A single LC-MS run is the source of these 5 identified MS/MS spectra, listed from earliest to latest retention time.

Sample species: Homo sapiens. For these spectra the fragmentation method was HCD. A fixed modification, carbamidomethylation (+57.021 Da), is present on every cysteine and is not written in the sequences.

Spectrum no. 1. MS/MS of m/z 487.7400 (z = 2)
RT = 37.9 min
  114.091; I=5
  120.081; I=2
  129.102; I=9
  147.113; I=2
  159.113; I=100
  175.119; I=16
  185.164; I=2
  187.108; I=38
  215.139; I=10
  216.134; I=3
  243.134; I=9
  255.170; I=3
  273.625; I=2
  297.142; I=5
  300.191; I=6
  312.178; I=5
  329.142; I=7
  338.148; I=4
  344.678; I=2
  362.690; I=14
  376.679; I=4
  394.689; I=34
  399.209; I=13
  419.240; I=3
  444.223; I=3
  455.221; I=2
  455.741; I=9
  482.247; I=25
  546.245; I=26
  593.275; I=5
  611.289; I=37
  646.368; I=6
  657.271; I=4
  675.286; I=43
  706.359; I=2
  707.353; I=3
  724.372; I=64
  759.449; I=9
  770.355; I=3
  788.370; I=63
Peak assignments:
159.113 → a2
724.372 → y6-CH4SO
788.370 → y6
675.286 → y5
187.108 → b2
611.289 → y5-CH4SO
394.689 → y6²⁺
546.245 → y4
482.247 → y4-CH4SO
175.119 → y1
362.690 → y6-CH4SO²⁺
399.209 → y3
215.139 → LE-CO internal
455.741 → prec-CH4SO²⁺
243.134 → LE internal
329.142 → y5-H2O²⁺
300.191 → b3
312.178 → y2
338.148 → y5²⁺
657.271 → y5-H2O
444.223 → y7²⁺
770.355 → y6-H2O
273.625 → y4²⁺
Best match: SVLEM(ox)SHR
Estimated probability: 99%
Modifications: oxidation on M5 | Protein's organism: Homo sapiens | Measured neutral mass: 973.465 Da

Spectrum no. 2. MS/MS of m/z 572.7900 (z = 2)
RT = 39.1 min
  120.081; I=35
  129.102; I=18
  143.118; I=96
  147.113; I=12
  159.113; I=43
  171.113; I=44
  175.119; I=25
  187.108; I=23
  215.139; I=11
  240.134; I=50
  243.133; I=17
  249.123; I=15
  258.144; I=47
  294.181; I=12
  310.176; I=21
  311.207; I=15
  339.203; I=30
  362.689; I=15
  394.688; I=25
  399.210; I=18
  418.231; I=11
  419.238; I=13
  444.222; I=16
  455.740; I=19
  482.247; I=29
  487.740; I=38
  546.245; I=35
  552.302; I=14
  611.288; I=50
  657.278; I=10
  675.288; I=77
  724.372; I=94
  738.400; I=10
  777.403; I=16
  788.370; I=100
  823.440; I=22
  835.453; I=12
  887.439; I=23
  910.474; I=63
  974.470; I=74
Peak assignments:
788.370 → y6
143.118 → a2
724.372 → y6-CH4SO
675.288 → y5
974.470 → y8
910.474 → y8-CH4SO
240.134 → b3-H2O
611.288 → y5-CH4SO
258.144 → b3
171.113 → b2
159.113 → SV-CO internal
487.740 → y8²⁺
546.245 → y4
339.203 → b4-H2O
482.247 → y4-CH4SO
394.688 → y6²⁺
175.119 → y1
887.439 → y7
187.108 → SV internal
823.440 → y7-CH4SO
455.740 → y8-CH4SO²⁺
399.210 → y3
243.133 → LE internal
444.222 → y7²⁺
362.689 → y6-CH4SO²⁺
215.139 → LE-CO internal
657.278 → y5-H2O
Best match: GISVLEM(ox)SHR
Estimated probability: 99%
Modifications: oxidation on M7 | Protein's organism: Homo sapiens | Measured neutral mass: 1143.565 Da

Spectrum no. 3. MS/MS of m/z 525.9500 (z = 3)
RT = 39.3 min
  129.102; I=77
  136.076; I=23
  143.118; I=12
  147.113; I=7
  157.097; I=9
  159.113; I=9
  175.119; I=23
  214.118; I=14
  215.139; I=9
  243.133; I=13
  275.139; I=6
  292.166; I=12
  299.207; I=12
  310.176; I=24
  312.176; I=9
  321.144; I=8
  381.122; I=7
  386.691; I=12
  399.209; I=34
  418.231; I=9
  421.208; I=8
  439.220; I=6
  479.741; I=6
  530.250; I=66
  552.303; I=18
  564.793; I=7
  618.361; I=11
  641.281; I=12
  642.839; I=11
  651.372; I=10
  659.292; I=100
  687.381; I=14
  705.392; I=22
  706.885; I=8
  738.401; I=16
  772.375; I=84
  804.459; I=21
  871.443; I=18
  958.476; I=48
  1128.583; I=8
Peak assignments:
659.292 → y5
772.375 → y6
129.102 → GV-CO internal
530.250 → y4
958.476 → y8
399.209 → y3
175.119 → y1
136.076 → Y immonium
705.392 → b7
804.459 → b8
871.443 → y7
214.118 → GVG internal
687.381 → b7-H2O
243.133 → LE internal
641.281 → y5-H2O
292.166 → b2
386.691 → y6²⁺
642.839 → y12²⁺
618.361 → b6
312.176 → y2
215.139 → LE-CO internal
157.097 → GV internal
1128.583 → y10
321.144 → y5-H2O²⁺
706.885 → y13²⁺
564.793 → y10²⁺
479.741 → y8²⁺
275.139 → b2-NH3
Best match: YKGVGISVLEMSHR
Estimated probability: 99%
Modifications: none | Protein's organism: Homo sapiens | Measured neutral mass: 1574.828 Da

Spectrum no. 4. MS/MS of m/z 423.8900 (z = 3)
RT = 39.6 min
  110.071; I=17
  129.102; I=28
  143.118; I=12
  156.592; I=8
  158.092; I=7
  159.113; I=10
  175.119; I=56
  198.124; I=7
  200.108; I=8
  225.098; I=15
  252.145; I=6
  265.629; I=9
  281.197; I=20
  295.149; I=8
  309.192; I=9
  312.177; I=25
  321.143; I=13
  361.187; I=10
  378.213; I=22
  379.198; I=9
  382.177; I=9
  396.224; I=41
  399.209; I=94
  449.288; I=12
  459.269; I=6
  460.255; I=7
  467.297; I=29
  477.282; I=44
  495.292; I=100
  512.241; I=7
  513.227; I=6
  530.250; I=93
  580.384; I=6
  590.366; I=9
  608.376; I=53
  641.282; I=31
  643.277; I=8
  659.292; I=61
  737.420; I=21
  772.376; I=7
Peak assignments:
399.209 → y3
530.250 → y4
659.292 → y5
175.119 → y1
641.282 → y5-H2O
312.177 → y2
110.071 → H immonium
225.098 → SH internal
321.143 → y5-H2O²⁺
265.629 → y4²⁺
156.592 → y2²⁺
200.108 → y3²⁺
295.149 → y2-NH3
158.092 → y1-NH3
772.376 → y6
512.241 → y4-H2O
513.227 → y4-NH3
Best match: (ac)-VGISVLEMSHR
Estimated probability: 99%
Modifications: acetylation on the N-terminus | Protein's organism: Homo sapiens | Measured neutral mass: 1268.648 Da

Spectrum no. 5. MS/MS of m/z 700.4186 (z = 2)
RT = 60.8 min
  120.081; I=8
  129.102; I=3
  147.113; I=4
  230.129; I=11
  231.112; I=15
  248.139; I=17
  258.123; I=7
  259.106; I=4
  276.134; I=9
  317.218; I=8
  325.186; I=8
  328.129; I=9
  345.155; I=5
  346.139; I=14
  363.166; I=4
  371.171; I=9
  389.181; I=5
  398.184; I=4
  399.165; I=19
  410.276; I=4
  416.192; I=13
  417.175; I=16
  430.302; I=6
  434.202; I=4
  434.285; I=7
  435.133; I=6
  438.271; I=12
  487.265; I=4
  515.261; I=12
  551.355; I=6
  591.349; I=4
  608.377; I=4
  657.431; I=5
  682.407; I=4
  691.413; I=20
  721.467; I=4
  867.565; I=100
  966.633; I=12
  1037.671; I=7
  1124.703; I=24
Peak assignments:
867.565 → y8
1124.703 → y11
691.413 → prec-H2O²⁺
248.139 → a2
417.175 → b4-NH3
346.139 → b3-NH3
416.192 → b4-H2O
438.271 → PLNL internal
966.633 → y9
515.261 → b5-H2O
276.134 → b2
325.186 → PLN internal
317.218 → y3
120.081 → F immonium
434.285 → y8²⁺
258.123 → b2-H2O
1037.671 → y10
430.302 → y4
551.355 → PLNLI internal
345.155 → b3-H2O
657.431 → y6
147.113 → y1
434.202 → b4
363.166 → b3
259.106 → b2-NH3
608.377 → PLNLIG internal
129.102 → y1-H2O
Best match: QFSAVPLNLIGLK
Estimated probability: 99%
Modifications: none | Protein's organism: Homo sapiens | Measured neutral mass: 1398.823 Da